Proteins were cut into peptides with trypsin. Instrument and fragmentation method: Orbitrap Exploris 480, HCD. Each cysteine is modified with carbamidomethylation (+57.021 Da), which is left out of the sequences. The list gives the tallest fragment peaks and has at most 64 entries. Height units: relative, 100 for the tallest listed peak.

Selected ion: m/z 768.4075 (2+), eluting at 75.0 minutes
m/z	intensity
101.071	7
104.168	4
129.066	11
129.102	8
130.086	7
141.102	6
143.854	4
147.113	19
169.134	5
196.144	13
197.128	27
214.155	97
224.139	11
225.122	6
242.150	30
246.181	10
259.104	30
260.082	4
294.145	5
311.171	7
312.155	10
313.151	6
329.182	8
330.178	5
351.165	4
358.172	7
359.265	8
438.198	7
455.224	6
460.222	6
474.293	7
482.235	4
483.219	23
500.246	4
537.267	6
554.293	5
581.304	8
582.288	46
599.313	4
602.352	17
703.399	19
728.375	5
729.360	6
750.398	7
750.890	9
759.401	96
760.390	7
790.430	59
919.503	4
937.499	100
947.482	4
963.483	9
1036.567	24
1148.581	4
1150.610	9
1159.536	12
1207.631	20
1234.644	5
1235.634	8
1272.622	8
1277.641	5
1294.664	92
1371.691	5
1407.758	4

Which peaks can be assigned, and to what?
  101.07 a1
  129.07 GA internal
  129.10 y1-H2O
  130.09 y1-NH3
  147.11 y1
  214.16 a2
  224.14 b2-H2O
  225.12 b2-NH3
  242.15 b2
  246.18 y2
  259.10 SGN internal
  311.17 b3-H2O
  312.16 b3-NH3
  329.18 b3
  358.17 SGNV internal
  359.27 y3
  474.29 y4
  482.24 b5-H2O
  483.22 b5-NH3
  500.25 b5
  581.30 b6-H2O
  582.29 b6-NH3
  599.31 b6
  602.35 y6
  703.40 y7
  728.38 b7-H2O
  729.36 b7-NH3
  759.40 p-H2O++
  790.43 y8
  937.50 y9
  1036.57 y10
  1150.61 y11
  1159.54 b12-H2O
  1207.63 y12
  1272.62 b13-H2O
  1277.64 y13-NH3
  1294.66 y13
  1371.69 b14-H2O
  1407.76 y14

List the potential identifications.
{"QISGNVFSTGADLVK": "99%"}